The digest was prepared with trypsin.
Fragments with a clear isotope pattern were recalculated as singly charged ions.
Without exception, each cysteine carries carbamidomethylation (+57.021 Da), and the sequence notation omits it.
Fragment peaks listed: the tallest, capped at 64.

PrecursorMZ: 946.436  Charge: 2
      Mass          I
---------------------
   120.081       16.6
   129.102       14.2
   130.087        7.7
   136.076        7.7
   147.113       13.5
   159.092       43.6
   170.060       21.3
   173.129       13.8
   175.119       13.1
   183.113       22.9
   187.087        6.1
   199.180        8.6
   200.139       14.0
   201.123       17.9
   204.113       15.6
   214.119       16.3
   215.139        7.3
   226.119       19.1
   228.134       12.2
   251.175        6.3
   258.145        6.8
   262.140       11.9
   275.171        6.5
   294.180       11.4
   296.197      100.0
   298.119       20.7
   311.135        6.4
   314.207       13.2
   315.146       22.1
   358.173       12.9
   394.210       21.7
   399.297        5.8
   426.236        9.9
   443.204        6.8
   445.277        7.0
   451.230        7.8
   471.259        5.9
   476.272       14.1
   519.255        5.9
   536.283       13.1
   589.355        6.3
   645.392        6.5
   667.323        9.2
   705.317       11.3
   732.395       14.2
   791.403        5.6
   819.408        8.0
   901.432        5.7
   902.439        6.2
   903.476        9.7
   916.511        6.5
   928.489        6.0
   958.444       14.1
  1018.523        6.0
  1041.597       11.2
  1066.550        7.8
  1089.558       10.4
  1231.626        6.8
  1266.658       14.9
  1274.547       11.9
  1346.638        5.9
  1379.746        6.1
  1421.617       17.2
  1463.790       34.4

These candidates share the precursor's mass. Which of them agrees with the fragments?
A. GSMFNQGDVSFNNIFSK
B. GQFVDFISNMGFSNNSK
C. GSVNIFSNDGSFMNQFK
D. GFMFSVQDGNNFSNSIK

C (GSVNIFSNDGSFMNQFK). Ion matches (b and y): 1 for A, 1 for B, 11 for C and 1 for D.

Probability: 99%
Peak assignments:
120.081	imm. F
129.102	y1-H2O+
130.087	y1-NH3+
147.113	y1+
226.119	b3-H2O+
294.180	y2+
358.173	b4+
471.259	b5+
519.255	y4-NH3+
536.283	y4+
667.323	y5+
791.403	a8+
819.408	b8+
901.432	y7+
902.439	y7+ iso1
958.444	y8+
1274.547	y11+
1421.617	y12+